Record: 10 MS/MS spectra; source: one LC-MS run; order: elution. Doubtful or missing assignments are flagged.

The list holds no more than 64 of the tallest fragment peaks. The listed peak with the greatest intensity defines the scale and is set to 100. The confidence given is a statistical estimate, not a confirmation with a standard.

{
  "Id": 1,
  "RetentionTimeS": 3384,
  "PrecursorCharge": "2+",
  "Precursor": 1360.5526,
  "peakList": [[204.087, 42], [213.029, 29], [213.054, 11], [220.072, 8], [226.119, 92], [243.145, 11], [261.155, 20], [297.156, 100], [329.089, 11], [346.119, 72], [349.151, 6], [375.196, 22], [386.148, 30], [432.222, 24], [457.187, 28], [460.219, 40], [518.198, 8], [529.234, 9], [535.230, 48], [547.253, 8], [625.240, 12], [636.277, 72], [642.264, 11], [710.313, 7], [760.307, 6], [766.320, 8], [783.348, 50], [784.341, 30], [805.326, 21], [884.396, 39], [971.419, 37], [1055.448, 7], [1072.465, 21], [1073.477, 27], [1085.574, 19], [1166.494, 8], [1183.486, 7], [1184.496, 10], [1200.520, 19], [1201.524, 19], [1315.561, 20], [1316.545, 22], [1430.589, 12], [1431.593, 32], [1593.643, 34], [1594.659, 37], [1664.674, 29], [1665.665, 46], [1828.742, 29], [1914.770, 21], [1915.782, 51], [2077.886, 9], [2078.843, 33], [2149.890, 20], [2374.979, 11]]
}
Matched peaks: 297.156 PQA internal, 226.119 PQ internal, 636.277 y5, 346.119 b3, 1915.782 y16, 783.348 y6, 535.230 y4, 1665.665 y14, 460.219 PQAY internal, 884.396 y7, 971.419 y8, 1594.659 y13, 2078.843 y17, 1431.593 y12, 386.148 C[+57.0215]PQ internal, 1828.742 y15, 457.187 AC[+57.0215]PQ internal, 1073.477 y9 13C, 375.196 y3, 1316.545 y11, 1072.465 y9, 805.326 b7, 261.155 y2, 2149.890 y18, 1201.524 y10, 625.240 b6-NH3, 243.145 y2-H2O, 329.089 b3-NH3, 642.264 b6, 2374.979 y20, 1184.496 y10-NH3, 547.253 PQAYS internal, 766.320 y6-NH3, 518.198 y4-NH3, 1183.486 y10-H2O, 1055.448 y9-NH3, 710.313 PQAYSY internal
Sequence: NAC[+57.0215]PQAYSYAYDDQ[+0.9840]TSTFTC[+57.0215]NNK
Confidence: leaning, 80%
Close rivals: none

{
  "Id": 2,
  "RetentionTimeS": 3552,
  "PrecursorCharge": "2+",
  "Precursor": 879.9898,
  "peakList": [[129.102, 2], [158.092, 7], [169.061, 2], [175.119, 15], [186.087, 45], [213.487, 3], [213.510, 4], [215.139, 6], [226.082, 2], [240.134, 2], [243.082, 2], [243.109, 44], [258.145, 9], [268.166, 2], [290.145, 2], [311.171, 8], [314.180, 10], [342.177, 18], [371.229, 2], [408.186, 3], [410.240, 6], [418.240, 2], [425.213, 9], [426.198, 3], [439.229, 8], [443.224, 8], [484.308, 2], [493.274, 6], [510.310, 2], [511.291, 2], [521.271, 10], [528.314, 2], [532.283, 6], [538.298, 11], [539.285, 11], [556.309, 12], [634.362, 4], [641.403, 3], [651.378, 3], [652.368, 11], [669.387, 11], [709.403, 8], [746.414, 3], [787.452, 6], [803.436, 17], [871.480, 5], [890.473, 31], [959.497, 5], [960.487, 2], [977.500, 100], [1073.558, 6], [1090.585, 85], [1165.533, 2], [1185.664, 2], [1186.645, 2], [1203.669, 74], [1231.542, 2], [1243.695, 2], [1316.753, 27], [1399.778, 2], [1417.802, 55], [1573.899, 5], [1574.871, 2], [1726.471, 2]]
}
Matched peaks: 977.500 y9, 1090.585 y10, 1203.669 y11, 1417.802 y13, 186.087 b2, 243.109 b3, 890.473 y8, 1316.753 y12, 342.177 b4, 803.436 y7, 175.119 y1, 556.309 b6, 538.298 b6-H2O, 539.285 b6-NH3, 669.387 b7, 652.368 b7-NH3, 314.180 a4, 425.213 b5-H2O, 258.145 GVT internal, 709.403 y13++, 443.224 b5, 158.092 a2, 215.139 TL internal, 787.452 y15++, 1073.558 y10-NH3, 532.283 y4, 871.480 precursor-NH3++, 1573.899 y15, 959.497 y9-H2O, 426.198 b5-NH3, 746.414 y6, 651.378 b7-H2O, 418.240 y3, 1399.778 y13-H2O, 169.061 b2-NH3, 1186.645 y11-NH3, 1185.664 y11-H2O, 371.229 GVTL internal, 528.314 a6, 240.134 GVT-H2O internal, 226.082 b3-NH3, 290.145 y2
Sequence: NAGVTLLISSGTLNKDR
Confidence: leaning, 75%
Close rivals: none

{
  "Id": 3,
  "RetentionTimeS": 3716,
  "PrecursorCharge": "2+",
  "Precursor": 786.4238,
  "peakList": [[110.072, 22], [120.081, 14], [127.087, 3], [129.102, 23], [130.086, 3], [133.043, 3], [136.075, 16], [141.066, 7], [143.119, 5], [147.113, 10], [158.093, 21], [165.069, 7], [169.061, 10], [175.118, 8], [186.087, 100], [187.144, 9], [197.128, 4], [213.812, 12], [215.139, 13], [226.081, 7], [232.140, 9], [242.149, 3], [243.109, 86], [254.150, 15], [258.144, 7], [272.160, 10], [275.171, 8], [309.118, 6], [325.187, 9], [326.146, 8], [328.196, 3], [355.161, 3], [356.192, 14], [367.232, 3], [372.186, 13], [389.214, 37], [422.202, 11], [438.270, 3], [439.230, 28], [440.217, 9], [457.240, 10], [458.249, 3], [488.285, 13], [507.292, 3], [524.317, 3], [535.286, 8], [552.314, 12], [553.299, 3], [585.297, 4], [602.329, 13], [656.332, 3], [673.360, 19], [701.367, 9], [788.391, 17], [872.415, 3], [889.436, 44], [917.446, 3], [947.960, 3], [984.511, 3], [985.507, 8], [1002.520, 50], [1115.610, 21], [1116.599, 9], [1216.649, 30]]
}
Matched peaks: -
Sequence: no peptide assigned

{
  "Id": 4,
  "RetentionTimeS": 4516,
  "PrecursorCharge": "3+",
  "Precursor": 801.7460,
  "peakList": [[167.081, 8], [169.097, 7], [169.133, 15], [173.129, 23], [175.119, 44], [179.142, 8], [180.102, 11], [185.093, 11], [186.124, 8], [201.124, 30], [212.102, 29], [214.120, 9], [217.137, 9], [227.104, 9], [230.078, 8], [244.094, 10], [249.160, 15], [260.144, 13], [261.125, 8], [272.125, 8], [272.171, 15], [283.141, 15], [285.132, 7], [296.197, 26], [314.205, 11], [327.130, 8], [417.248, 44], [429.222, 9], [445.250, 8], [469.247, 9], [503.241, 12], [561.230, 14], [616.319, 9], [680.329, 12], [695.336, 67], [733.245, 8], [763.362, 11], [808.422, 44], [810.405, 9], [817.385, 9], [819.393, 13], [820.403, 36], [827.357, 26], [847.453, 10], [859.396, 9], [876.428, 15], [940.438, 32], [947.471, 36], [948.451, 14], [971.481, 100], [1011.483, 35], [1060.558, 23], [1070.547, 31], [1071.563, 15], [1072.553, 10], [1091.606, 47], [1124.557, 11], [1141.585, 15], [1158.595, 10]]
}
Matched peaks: 971.481 y7, 695.336 y5, 808.422 y6, 417.248 y3, 1070.547 y8, 201.124 b2, 296.197 b3-H2O, 173.129 a2, 1141.585 y9, 283.141 PGQ internal, 561.230 PGQYD internal, 314.205 b3, 1124.557 y9-NH3, 445.250 b4
Sequence: LSIMKPGQYDQAVYLYDREI as its M+1 isotope
Confidence: fairly confident, 90%
Close rivals: none
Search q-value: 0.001
Organism: Dreissena polymorpha

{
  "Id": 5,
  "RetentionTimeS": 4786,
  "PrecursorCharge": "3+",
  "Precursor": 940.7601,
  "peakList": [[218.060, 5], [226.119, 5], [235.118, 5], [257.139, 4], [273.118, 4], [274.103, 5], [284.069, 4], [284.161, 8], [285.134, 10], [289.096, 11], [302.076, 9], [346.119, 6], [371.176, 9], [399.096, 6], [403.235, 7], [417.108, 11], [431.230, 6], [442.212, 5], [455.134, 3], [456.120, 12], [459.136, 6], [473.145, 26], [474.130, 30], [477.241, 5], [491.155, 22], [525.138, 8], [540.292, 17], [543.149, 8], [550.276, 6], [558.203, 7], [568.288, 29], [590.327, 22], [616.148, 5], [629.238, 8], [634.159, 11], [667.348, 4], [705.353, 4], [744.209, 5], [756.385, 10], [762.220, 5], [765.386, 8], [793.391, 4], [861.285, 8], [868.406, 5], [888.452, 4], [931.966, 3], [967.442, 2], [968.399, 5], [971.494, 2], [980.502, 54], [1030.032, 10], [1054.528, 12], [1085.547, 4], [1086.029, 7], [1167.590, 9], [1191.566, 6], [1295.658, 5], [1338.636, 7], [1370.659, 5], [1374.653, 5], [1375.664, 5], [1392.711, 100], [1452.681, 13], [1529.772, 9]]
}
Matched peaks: -
Sequence: unidentified

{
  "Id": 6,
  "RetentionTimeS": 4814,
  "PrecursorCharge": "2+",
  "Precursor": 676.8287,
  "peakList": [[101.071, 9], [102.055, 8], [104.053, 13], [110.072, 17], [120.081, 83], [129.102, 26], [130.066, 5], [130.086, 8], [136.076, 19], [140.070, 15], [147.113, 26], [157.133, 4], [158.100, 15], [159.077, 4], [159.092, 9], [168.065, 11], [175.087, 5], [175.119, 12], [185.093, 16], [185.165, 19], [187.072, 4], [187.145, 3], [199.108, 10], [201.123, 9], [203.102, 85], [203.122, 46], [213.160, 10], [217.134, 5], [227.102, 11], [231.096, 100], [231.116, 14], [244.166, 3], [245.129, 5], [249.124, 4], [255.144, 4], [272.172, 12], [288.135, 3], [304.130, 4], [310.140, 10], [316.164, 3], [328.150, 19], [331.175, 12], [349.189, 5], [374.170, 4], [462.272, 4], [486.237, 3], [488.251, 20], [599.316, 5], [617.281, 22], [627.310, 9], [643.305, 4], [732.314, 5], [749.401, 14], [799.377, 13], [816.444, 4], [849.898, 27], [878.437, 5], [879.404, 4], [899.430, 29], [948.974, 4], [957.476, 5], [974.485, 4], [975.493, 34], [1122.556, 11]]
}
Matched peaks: 231.096 b2, 203.102 a2, 120.081 imm F, 975.493 y7, 129.102 y1-H2O, 147.113 y1, 488.251 y7++, 328.150 PET internal, 749.401 y5, 331.175 y2-H2O, 1122.556 y8, 227.102 PE internal, 310.140 PET-H2O internal, 199.108 PE-CO internal, 159.092 imm W, 627.310 PETWL internal, 130.086 y1-NH3, 102.055 imm E, 957.476 y7-H2O, 349.189 y2, 245.129 FP internal, 878.437 y6, 217.134 FP-CO internal, 462.272 y3, 374.170 EFP internal, 316.164 LW[+15.9949] internal, 288.135 TW internal
Sequence: TEFPETWLW[+15.9949]K
Confidence: fairly confident, 90%
Close rivals: none
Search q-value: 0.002
Organism: Dreissena polymorpha

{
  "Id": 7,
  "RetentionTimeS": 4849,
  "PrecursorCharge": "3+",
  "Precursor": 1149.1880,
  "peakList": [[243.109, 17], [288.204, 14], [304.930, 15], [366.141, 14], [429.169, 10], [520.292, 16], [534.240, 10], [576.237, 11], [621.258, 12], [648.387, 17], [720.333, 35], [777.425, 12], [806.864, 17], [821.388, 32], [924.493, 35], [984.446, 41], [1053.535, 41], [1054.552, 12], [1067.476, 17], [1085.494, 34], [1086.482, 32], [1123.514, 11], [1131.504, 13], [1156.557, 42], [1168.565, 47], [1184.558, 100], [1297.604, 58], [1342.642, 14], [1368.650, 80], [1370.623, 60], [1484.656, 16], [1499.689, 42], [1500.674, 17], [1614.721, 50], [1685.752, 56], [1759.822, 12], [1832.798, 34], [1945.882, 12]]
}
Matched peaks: 1184.558 b10, 1368.650 y11, 1370.623 b12, 1297.604 y10, 1685.752 y14, 1614.721 y13, 1168.565 y9, 1499.689 y12, 1156.557 a10, 1053.535 y8, 984.446 b8, 924.493 y7, 720.333 b6, 1085.494 b9, 1832.798 y15, 821.388 b7, 1067.476 b9-H2O, 648.387 y5, 243.109 NQ internal, 806.864 b14++, 1484.656 b13, 520.292 y4, 288.204 y2, 1945.882 b17, 1759.822 b15, 777.425 y6, 621.258 b5, 534.240 b9-H2O++
Sequence: YDRGEVTYTVGENQFADMAEDEFEKTMLR as its M+1 isotope
Confidence: confident, 99%
Close rivals: none
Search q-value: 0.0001

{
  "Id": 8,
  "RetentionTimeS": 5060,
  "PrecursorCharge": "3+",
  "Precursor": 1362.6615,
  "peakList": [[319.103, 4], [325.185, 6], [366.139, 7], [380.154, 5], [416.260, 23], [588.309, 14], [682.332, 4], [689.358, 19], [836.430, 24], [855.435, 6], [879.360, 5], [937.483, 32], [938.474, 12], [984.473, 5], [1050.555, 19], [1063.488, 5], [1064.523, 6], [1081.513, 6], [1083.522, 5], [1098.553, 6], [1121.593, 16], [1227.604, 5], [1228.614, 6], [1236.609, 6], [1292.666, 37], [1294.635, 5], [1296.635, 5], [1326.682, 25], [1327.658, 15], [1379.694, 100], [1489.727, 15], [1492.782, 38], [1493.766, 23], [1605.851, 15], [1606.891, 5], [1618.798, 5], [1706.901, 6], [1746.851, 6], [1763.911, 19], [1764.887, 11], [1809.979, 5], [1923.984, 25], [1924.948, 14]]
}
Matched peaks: 1379.694 y13, 1492.782 y14, 1292.666 y12, 937.483 y8, 1326.682 b11, 1923.984 y18, 836.430 y7, 416.260 y3, 689.358 y6, 1763.911 y17, 1050.555 y9, 1121.593 y10, 1489.727 b12, 1605.851 y15, 588.309 y5, 1706.901 y16, 1081.513 b9-NH3, 1228.614 b10 13C, 1098.553 b9, 1746.851 b15, 1227.604 b10
Sequence: DKPKTDNWLEVYGAETSN[+0.9840]IC[+57.0215]GTLISGNALTFTGDQLR
Confidence: tentative, 50%
Close rivals: DKPKTDNWLEVYGAETSNIC[+57.0215]GTLISGNALTFTGDQLR as its M+1 isotope (doubtful, 35%)
Organism: Dreissena polymorpha

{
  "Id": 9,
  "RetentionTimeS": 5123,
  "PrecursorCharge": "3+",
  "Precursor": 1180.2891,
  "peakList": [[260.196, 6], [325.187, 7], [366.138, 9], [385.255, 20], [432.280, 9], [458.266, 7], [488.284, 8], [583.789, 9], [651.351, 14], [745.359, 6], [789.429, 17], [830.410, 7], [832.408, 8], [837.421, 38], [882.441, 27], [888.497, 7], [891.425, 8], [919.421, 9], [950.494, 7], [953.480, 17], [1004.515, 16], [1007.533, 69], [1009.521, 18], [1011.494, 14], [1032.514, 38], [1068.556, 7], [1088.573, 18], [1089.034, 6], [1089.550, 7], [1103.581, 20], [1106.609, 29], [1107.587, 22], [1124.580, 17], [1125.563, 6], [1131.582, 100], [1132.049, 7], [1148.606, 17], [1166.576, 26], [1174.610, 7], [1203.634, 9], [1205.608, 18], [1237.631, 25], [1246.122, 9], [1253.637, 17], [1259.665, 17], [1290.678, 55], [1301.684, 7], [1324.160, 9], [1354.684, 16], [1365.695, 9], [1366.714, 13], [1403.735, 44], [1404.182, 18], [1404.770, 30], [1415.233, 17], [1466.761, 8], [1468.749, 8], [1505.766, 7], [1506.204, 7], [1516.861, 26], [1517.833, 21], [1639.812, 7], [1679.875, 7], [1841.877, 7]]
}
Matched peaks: 1131.582 b10, 1290.678 y12, 1403.735 y13, 1032.514 b9, 1516.861 y14, 1103.581 a10, 953.480 y17-NH3++, 1124.580 b19++, 1259.665 b11, 1253.637 y22++, 789.429 y7, 1004.515 a9, 1011.494 b17++, 1366.714 b24-NH3++, 1203.634 y11, 432.280 y4, 919.421 b8, 832.408 b7, 891.425 a8, 888.497 y8, 1679.875 y15, 1639.812 b29++, 1841.877 b16-NH3, 1301.684 y23-NH3++, 745.359 b6, 260.196 y2
Sequence: RINEMTSSLVKLENENYLISDSLVELDTALK as its M+1 isotope
Confidence: fairly confident, 90%
Close rivals: none
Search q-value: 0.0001

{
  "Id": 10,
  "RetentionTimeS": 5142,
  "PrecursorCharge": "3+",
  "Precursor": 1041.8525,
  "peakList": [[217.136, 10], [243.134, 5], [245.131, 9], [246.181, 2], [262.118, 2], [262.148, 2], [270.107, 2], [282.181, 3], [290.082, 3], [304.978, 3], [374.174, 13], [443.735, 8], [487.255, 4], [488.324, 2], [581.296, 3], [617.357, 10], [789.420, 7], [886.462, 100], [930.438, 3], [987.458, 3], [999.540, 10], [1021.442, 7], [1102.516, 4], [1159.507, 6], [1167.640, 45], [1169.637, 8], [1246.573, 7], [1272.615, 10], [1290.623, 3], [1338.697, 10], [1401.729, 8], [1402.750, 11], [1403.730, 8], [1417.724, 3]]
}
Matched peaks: 886.462 y8, 1167.640 y11, 374.174 b3, 999.540 y9, 617.357 y5, 1338.697 y13, 217.136 a2, 245.131 b2, 443.735 y8++, 789.420 y7, 243.134 LE internal, 487.255 b4, 930.438 b8-H2O, 987.458 b9-H2O, 282.181 PAL internal, 262.148 y2, 488.324 y4, 270.107 PGD internal, 262.118 NF internal
Sequence: MLELMTTQGINFNYQGNPALPGDEILSR as its M+1 isotope
Confidence: fairly confident, 85%
Close rivals: none
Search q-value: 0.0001
Organism: Dreissena polymorpha

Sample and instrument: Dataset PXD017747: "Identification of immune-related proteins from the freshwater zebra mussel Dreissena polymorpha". Organism of origin: Dreissena polymorpha. Digest: trypsin. Acquisition instrument: Q Exactive HF.